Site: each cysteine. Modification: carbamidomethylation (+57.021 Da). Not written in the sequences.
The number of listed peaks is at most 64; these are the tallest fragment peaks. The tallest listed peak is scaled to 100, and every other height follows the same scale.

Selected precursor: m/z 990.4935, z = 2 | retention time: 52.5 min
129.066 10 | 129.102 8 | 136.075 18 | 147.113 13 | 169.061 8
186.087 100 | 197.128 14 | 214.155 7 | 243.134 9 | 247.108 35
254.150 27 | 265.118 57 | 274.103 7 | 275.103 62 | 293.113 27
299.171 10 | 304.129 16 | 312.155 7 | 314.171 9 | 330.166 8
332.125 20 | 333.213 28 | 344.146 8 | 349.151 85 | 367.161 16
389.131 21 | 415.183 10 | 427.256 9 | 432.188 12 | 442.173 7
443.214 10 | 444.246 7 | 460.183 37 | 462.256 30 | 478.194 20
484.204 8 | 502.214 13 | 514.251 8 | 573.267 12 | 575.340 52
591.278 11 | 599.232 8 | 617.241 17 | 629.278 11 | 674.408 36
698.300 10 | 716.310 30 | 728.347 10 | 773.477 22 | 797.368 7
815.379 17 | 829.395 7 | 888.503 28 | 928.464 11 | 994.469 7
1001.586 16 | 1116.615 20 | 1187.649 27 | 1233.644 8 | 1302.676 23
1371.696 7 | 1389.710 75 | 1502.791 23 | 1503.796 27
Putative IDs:
1. EYGQISDADIDVVLESVK [very high]
Modifications: none
Formula: C86H138N20O33
Monoisotopic mass: 1978.9735 Da
Mass error: -0.5 ppm
Share of listed intensity explained: 76%
Backbone bonds with an ion: 14 of 17
Precursor neutral mass: 1978.972 Da
Order taken from the database: E1-Y2, G3-Q4, S16-V17
Ions assigned: 147.11 y1 | 333.21 y3 | 462.26 y4 | 575.34 y5 | 674.41 y6 | 773.48 y7 | 888.50 y8 | 1001.59 y9 | 1116.62 y10 | 1187.65 y11 | 1302.68 y12 | 1389.71 y13 | 1502.79 y14 | 293.11 b2 | 478.19 b4 | 591.28 b5 | 129.10 y1-H2O | 444.25 y4-H2O | 1371.70 y13-H2O | 275.10 b2-H2O | 332.13 b3-H2O | 460.18 b4-H2O | 573.27 b5-H2O | 265.12 a2 | 186.09 internal GQ | 243.13 internal LE | 274.10 internal SDA | 299.17 internal GQI | 312.16 internal LES-H2O | 314.17 internal DVV | 330.17 internal LES | 344.15 internal DID | 349.15 internal YGQ | 389.13 internal SDAD | 415.18 internal DADI | 427.26 internal IDVV | 443.21 internal DIDV | 136.08 imm(Y) | 1503.80 y14 M+1

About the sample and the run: Species sampled: Prevotella intermedia ATCC 25611 = DSM 20706. Sample details: strain: ATCC 25611; medium: brain-heart infusion and tryptic soy broth with hemin, vitamin K and cysteine; time: 24 h growth. Cleaved with trypsin. Note that the instrument was Orbitrap Fusion Lumos.